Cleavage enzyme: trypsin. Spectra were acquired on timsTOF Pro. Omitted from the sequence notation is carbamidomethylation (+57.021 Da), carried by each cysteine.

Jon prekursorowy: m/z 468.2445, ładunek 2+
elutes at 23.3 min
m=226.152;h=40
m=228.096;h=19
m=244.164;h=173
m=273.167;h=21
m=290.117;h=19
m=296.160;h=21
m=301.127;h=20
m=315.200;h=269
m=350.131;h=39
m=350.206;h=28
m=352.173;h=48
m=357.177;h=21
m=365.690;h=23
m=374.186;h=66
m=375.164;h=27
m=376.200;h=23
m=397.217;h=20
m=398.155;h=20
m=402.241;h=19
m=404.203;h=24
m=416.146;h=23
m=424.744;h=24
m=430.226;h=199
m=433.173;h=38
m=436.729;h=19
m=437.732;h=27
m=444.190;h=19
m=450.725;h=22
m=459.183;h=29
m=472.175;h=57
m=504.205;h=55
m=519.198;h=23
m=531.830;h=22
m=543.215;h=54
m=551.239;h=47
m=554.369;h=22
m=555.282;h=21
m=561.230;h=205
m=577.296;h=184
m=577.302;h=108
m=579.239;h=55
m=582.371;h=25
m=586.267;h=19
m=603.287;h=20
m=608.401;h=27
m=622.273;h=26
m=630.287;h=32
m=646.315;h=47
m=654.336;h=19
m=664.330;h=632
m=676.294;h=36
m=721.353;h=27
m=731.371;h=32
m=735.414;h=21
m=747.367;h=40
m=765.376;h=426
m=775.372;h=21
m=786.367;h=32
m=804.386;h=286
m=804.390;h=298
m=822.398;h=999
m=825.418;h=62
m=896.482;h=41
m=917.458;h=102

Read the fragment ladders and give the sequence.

The precursor sits at m/z 468.2445 with charge 2+, so the neutral mass is 934.474 Da.

For the y series, read from the C-terminus and start from water plus a proton (19.018):
y2 244.164: +225.146 = a gap that could be K + P
y3 315.200: +71.036 = A
y4 430.226: +115.026 = D
y5 577.296: +147.070 = F
y6 664.330: +87.034 = S
y7 765.376: +101.046 = T
y8 822.398: +57.022 = G
Taking the last y ion from MH+ leaves 113.08 = L/I

Result: LGTSFDA[gap 225.146], incomplete where a mass is shown. Leu and Ile weigh the same, so both are written L.

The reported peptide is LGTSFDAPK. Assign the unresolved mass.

PK accounts for the 225.146 gap (calc. 225.148).
The peptide's calculated mass is 934.476 Da.

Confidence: 0.99
Fragment matches: 226.152 is y2-H2O, 244.164 is y2, 315.200 is y3, 350.131 is internal SFD, 374.186 is y7-H2O²⁺, 430.226 is y4, 577.296 is y5, 646.315 is y6-H2O, 664.330 is y6, 747.367 is y7-H2O, 765.376 is y7, 804.390 is y8-H2O, 822.398 is y8